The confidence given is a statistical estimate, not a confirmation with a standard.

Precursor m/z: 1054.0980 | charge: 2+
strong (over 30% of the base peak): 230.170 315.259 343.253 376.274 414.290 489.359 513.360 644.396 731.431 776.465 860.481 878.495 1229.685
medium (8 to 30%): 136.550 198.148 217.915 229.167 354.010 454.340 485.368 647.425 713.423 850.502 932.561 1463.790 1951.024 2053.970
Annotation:
| m/z | ion |
|---|---|
| 376.274 | y1 +K[TMT6plex] |
| 489.359 | y2 +I |
| 647.425 | y4 +SA |
| 776.465 | y5 +E |
| 932.561 | y7 +GV |
| 1229.685 | y10 +PAE |
| 1463.790 | y12 +SF |
| 343.253 | b1 +[TMT6plex]-I |
| 414.290 | b2 +A |
| 513.360 | b3 +V |
| 644.396 | b4 +M |
| 731.431 | b5 +S |
| 878.495 | b6 +F |
| 713.423 | b5-H2O |
| 860.481 | b6-H2O |
| 315.259 | a1 |
| 485.368 | a3 |
| 850.502 | a6 |
| 230.170 | intact tag |
Match: [TMT6plex]-IAVMSFPAEGVESAIK[TMT6plex]
Probability: 99%
Chemical formula: C90[13C]8H161N19[15N]2O27S
Taxon: Gallus gallus
Precursor neutral mass: 2106.181 Da
Residues the ladder does not order: P7-E9, G10-V11, S13-A14

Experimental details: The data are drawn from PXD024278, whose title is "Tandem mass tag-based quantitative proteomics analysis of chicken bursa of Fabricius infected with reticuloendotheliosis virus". Biological source: Gallus gallus. Recorded for this sample: strain: specific-pathogen-free chicken; material: bursa of Fabricius; fraction: 5. The protease used was trypsin. How were the spectra acquired? On Q Exactive Plus, using HCD.